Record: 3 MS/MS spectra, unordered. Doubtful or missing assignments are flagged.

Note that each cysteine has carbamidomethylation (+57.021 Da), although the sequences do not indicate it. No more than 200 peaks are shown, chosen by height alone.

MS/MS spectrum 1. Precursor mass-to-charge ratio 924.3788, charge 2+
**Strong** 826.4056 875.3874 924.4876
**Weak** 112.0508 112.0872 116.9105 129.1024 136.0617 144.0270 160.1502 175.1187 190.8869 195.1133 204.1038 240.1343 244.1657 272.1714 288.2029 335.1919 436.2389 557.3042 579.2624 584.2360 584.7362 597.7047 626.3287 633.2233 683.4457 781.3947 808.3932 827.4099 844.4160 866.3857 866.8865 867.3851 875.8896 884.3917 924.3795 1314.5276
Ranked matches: unidentified

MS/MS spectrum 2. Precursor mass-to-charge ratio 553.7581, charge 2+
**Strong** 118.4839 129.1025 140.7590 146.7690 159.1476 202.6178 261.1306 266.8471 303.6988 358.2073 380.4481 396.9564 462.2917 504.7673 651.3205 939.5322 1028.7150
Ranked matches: none found

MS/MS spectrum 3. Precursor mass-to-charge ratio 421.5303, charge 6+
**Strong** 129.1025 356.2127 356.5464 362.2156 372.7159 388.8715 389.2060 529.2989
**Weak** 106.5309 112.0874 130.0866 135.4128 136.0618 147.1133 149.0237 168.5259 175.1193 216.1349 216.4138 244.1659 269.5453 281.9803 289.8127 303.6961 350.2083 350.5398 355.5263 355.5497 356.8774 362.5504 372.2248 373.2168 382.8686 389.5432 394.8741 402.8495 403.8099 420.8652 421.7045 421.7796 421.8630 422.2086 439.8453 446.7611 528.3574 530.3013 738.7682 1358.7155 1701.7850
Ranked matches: unassigned

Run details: Source organism: Homo sapiens. Recorded for this sample: material: cultured cells (cell line). MS instrument: Q Exactive HF.